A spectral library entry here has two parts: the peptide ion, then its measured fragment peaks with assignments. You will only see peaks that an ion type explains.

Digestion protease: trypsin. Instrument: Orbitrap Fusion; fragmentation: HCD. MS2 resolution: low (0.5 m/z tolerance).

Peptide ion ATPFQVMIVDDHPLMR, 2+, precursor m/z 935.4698
173.11		21 = b2,
175.11		22 = y1,
252.13		15 = b3-H2O,
417.20		14 = b4,
516.19		45 = y4,
517.26		15 = y4 13C,
527.24		21 = b5-H2O,
626.36		21 = b6-H2O,
653.29		89 = y5,
654.29		39 = y5 13C,
768.26		37 = y6,
769.32		18 = y6 13C,
849.58		76 = y14^2+,
883.30		42 = y7,
884.33		20 = y7 13C,
926.64		15 = p-H2O^2+,
982.41		85 = y8,
983.42		38 = y8 13C,
1095.49		71 = y9,
1096.49		36 = y9 13C,
1226.48		100 = y10,
1325.59		56 = y11,
1326.58		46 = y11 13C,
1453.66		25 = y12,
1454.63		17 = y12 13C
Estimated confidence: near certain, 99%